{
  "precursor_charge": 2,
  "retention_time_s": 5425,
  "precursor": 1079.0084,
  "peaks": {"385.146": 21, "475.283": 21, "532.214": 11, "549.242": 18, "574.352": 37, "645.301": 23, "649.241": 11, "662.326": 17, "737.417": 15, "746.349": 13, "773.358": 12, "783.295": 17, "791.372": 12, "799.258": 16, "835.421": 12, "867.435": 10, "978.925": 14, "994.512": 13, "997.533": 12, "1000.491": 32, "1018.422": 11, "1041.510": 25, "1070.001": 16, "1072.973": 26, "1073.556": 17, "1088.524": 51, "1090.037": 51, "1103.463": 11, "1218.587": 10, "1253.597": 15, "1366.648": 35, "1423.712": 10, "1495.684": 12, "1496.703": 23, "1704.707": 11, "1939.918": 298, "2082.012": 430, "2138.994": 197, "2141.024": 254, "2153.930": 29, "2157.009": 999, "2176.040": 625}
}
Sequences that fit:
1. QAW[Oxidation]FIENEEQEYVQTVK 40%
2. anything else 60%
Measured neutral mass: 2156.002 Da
Peak assignments:
* 475.283 = y4
* 574.352 = y5
* 737.417 = y6
* 994.512 = y8
* 1366.648 = y11
* 1495.684 = y12
* 549.242 = b4
* 662.326 = b5
* 791.372 = b6
* 1939.918 = y15-18
* 385.146 = b3-17
* 532.214 = b4-17
* 645.301 = b5-17
* 773.358 = b6-18
* 1070.001 = parent-18^2
* 2157.009 = parent

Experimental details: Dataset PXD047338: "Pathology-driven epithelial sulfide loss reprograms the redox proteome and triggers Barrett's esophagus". This sample is of Homo sapiens origin. Recorded for this sample: material: esophageal biopsy. Enzyme: trypsin. MS used: timsTOF Pro 2.